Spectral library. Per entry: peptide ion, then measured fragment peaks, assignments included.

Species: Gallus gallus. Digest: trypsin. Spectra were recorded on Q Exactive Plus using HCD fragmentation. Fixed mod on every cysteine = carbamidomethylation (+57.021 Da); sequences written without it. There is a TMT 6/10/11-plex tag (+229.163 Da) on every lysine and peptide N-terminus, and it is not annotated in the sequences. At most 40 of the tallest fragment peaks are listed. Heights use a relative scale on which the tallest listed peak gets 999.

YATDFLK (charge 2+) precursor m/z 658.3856
    110.071/81
    120.081/102 imm. F
    175.156/100
    188.159/105
    230.170/999 tag ion
    248.180/65
    301.244/76
    303.223/83
    329.236/113
    331.218/182
    365.237/71 a(1)
    376.275/422 y(1)
    393.232/98 b(1)
    442.322/145
    444.299/131
    464.270/62 b(2)
    489.357/56 y(2)
    515.337/101
    523.341/132
    629.381/119
    636.434/127 y(3)
    648.886/65
    649.376/97 prec-H2O 2+
    680.343/196 b(4)
    686.402/70
    774.488/102
    792.443/67
    827.413/91 b(5)
    852.501/67 y(5)
    871.488/147
    874.491/86
    923.531/83 y(6)
    940.495/68 b(6)
    984.564/74
    1085.597/66
    1086.602/76
    1140.615/95
    1156.646/102
    1157.651/358
    1158.648/439
P(correct): 0.99

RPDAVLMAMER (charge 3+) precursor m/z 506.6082
    102.055/232 imm. E
    104.053/378 imm. M
    110.071/439
    112.087/160 imm. R-NH3
    116.070/116
    120.081/999
    136.076/204
    158.092/165 y(1)-NH3
    175.119/763 y(1)
    177.102/120
    193.639/125 b(1) 2+
    199.652/200
    226.118/202
    230.170/663 tag ion
    235.169/93
    248.181/322
    257.161/118
    263.687/221
    299.678/887 b(3) 2+
    335.198/105 b(4) 2+
    343.255/115
    367.242/343
    370.733/150
    376.275/457
    384.732/122 b(5) 2+
    393.232/110
    416.259/94
    427.274/128
    441.273/285 b(6) 2+
    513.313/882
    541.317/625
    542.314/354 b(8) 2+
    581.322/110 b(3)-NH3
    637.276/259 y(5)
    642.357/131
    652.356/179 b(4)-NH3
    729.376/330
    750.359/217 y(6)
    789.412/97
    920.476/182 y(8)
P(correct): 0.99

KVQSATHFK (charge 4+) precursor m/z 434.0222
    110.071/999 imm. H
    120.081/184 imm. F
    230.170/217 tag ion
    239.113/22 int(TH)
    257.139/21
    280.220/27
    294.217/34 b(1) 2+
    329.754/45
    330.704/131 y(3) 2+
    343.751/49 b(2) 2+
    376.275/363 y(1)
    377.188/37
    388.911/23
    393.783/29
    394.915/49
    401.743/80
    402.213/58
    404.250/25 b(7) 3+
    407.780/141 b(3) 2+
    437.298/93
    442.291/32 b(4)-H2O 2+
    450.796/27
    451.296/273 b(4) 2+
    472.817/188
    477.808/25 b(5)-H2O 2+
    486.313/41
    486.814/372 b(5) 2+
    501.279/52
    515.329/146
    522.340/28
    523.342/746 y(2)
    525.652/29
    525.984/64
    528.333/206 b(6)-H2O 2+
    536.840/51
    537.338/387 b(6) 2+
    546.382/25
    591.871/31
    605.868/34 b(7) 2+
    660.402/54 y(3)
P(correct): 0.99

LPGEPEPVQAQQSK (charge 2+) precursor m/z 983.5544
    109.285/29
    109.341/48
    155.081/44 int(PG)
    169.133/35
    175.156/55
    188.159/59
    227.102/100 int(EP)
    230.170/999 tag ion
    284.124/144 int(PGE)
    315.259/528 a(1)
    325.187/73 int(PVQ)
    343.254/835 b(1)
    376.275/118 y(1)
    381.177/28 int(PGEP)
    463.307/160 y(2)
    497.326/51 b(3)
    510.218/113 int(PGEPE)
    557.824/101 y(8) 2+
    591.364/139 y(3)
    598.375/111 a(4)
    626.371/304 b(4)
    670.869/65 y(10) 2+
    719.423/137 y(4)
    790.461/186 y(5)
    803.919/44 y(13)-NH3 2+
    812.430/165 y(13) 2+
    812.930/180 y(13) 2+ isotope
    824.465/29 a(6)
    852.465/112 b(6)
    901.492/40 y(6)-NH3
    918.519/149 y(6)
    975.044/31 prec-NH3 2+
    1048.585/38 b(8)
    1114.641/289 y(8)
    1176.649/31 b(9)
    1340.735/210 y(10)
    1526.798/31 y(12)
    1623.855/260 y(13)
    1808.976/64
    1812.003/37
P(correct): 0.99

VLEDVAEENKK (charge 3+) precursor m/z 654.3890
    110.071/225
    157.133/62
    175.119/128
    175.156/94
    176.160/106
    188.159/134
    230.170/939 tag ion
    248.180/254
    301.243/220 a(1)
    329.239/301 b(1)
    376.275/251 y(1)
    424.291/207 y(3) 2+
    442.323/82 b(2)
    488.811/119 y(4) 2+
    553.333/86 y(5) 2+
    571.365/87 b(3)
    580.752/154
    588.851/63 y(6) 2+
    595.823/99
    622.906/158
    638.387/291 y(7) 2+
    648.711/157 prec-NH3 3+
    652.359/70
    686.393/320 b(4)
    695.899/84 y(8) 2+
    701.901/73
    760.427/153 y(9) 2+
    785.459/100 b(5)
    793.445/78 b(10) 2+
    802.445/66
    816.961/397 y(10) 2+
    856.497/76 b(6)
    866.494/192
    893.514/170
    901.500/88
    902.017/528
    902.517/999
    985.537/75 b(7)
    1176.687/63 y(6)
    1646.890/75
P(correct): 0.99